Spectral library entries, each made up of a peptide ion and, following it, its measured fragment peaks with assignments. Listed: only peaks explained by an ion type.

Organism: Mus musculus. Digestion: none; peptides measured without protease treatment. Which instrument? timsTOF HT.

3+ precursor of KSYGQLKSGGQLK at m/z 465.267
(223.107 12.0%) (internal SY-CO)
(251.100 6.7%) (internal SY)
(260.194 5.8%) (y2)
(330.142 20.3%) (internal SGGQ)
(349.149 6.7%) (internal YGQ)
(370.243 3.9%) (y3-H2O)
(418.212 4.4%) (b4-H2O)
(436.183 14.5%) (internal SYGQ)
(445.274 6.0%) (y4)
(459.262 7.5%) (prec-H2O+++)
(459.590 23.6%) (prec-NH3+++)
(502.299 21.8%) (y5)
(508.296 30.9%) (y10++)
(547.255 17.7%) (b5-NH3)
(564.270 3.5%) (b5)
(567.804 3.5%) (b11++)
(568.302 3.7%) (b11++ isotope)
(571.317 20.4%) (y6-H2O)
(589.333 100.0%) (y6)
(624.337 5.4%) (b12++)
(624.844 12.1%) (y12-NH3++)
(633.347 78.0%) (y12++)
(649.365 11.4%) (a6)
(660.327 5.7%) (b6-NH3)
(677.363 24.0%) (b6)
(717.424 23.9%) (y7)
(813.493 4.7%) (y8-NH3)
(830.508 11.0%) (y8)
(1015.576 6.0%) (y10)
Confidence in the match: firm

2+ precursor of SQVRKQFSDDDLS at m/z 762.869
(216.097 12.2%) (b2)
(334.163 11.0%) (y3)
(437.751 14.7%) (b7++)
(529.774 11.7%) (b9-H2O++)
(538.782 31.8%) (b9++)
(587.289 17.8%) (b10-H2O++)
(596.295 10.3%) (b10++)
(599.366 15.9%) (b5)
(653.809 100.0%) (b11++)
(701.834 24.9%) (b12-NH3++)
(710.349 74.6%) (b12++)
(727.422 35.9%) (b6)
(753.867 26.2%) (prec-H2O++)
(874.495 16.4%) (b7)
(1076.552 10.0%) (b9)
Confidence in the match: firm